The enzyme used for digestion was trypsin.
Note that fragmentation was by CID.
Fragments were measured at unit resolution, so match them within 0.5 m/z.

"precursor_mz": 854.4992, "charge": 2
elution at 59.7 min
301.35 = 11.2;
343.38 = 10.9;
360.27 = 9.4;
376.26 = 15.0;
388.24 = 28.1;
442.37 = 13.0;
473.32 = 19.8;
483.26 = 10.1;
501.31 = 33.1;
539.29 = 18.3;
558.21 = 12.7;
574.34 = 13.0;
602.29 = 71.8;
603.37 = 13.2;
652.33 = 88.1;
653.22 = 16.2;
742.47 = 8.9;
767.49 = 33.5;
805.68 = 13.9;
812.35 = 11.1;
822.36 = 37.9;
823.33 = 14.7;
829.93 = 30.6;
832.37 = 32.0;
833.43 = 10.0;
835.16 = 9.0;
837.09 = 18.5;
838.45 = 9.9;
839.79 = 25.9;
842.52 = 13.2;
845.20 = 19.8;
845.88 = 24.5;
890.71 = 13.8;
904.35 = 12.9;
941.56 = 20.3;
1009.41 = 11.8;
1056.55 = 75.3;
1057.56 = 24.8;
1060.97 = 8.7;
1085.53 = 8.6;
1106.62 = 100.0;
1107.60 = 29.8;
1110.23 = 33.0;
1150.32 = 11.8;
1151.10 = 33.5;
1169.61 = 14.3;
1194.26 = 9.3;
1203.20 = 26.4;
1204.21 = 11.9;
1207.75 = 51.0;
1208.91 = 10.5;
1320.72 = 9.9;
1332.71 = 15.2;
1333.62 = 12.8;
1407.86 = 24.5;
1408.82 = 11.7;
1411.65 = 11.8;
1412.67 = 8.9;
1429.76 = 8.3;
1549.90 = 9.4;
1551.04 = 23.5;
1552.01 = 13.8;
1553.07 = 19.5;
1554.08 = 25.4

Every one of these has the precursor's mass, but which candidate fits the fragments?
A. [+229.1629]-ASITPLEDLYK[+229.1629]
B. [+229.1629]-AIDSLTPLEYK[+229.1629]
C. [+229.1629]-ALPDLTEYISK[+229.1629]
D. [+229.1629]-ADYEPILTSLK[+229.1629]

Choice A ([+229.1629]-ASITPLEDLYK[+229.1629]).

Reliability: almost certain
Peak labels: 301.35 = b_1, 360.27 = a_2, 376.26 = y_1, 388.24 = b_2, 473.32 = a_3, 483.26 = b_3-H2O, 501.31 = b_3, 539.29 = y_2, 574.34 = a_4, 602.29 = b_4, 603.37 = b_4 iso1, 652.33 = y_3, 653.22 = y_3 iso1, 767.49 = y_4, 941.56 = b_7, 1056.55 = b_8, 1057.56 = b_8 iso1, 1106.62 = y_7, 1107.60 = y_7 iso1, 1169.61 = b_9, 1207.75 = y_8, 1208.91 = y_8 iso1, 1320.72 = y_9, 1332.71 = b_10, 1333.62 = b_10 iso1, 1407.86 = y_10, 1408.82 = y_10 iso1